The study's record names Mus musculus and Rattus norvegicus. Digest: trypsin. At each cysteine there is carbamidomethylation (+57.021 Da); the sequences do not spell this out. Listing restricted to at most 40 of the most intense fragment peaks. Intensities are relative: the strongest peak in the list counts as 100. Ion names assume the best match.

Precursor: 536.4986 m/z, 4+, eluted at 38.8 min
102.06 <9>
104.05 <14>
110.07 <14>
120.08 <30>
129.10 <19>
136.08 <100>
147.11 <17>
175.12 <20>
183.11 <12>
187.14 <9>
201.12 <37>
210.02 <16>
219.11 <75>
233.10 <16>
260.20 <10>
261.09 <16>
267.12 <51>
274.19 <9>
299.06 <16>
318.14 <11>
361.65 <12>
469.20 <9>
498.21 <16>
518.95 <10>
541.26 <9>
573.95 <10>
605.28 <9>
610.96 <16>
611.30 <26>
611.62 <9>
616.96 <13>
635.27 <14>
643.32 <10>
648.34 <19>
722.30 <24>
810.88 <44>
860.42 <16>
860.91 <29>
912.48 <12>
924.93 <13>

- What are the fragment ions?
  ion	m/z
imm. E	102.06
imm. M	104.05
imm. H	110.07
imm. Y	136.08
y1	175.12
VT-H2O internal	183.11
VT internal	201.12
ME-CO internal	233.10
ME internal	261.09
a2	267.12
y4++	318.14
y5++	361.65
y7++	469.20
y3	498.21
y14+++	573.95
y15+++	616.96
y4	635.27
y5	722.30
y13++	810.88
y14++	860.42
y14++ isotope	860.91
y15++	924.93

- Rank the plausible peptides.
  YMEVTLRPTDSQSHCYR
Confidence: 0.99

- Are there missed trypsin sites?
  Missed sites: 0.